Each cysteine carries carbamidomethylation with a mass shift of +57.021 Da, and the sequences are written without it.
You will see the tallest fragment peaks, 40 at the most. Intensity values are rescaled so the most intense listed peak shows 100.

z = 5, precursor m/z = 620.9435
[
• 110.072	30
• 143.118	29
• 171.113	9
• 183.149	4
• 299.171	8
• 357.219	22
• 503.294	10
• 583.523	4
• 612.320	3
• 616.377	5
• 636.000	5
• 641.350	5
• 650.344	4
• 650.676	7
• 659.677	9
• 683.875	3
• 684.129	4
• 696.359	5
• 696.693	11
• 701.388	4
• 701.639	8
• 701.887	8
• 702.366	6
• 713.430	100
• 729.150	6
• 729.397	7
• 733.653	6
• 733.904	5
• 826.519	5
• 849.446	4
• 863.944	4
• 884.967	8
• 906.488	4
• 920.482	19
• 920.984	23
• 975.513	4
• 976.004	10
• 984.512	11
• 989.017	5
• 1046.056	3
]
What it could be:
  GLQAAVQQWRSEGRTAVWLHIPILQSR (prob. 60%)
Neutral mass: 3099.681 Da
Peak labels: 110.072 imm. H | 143.118 a2 | 171.113 b2 | 299.171 b3 | 357.219 y6²⁺ | 503.294 y4 | 616.377 y5 | 713.430 y6 | 826.519 y7

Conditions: The sample was obtained from Homo sapiens. The peptides result from digestion with trypsin. For these spectra the fragmentation method was HCD.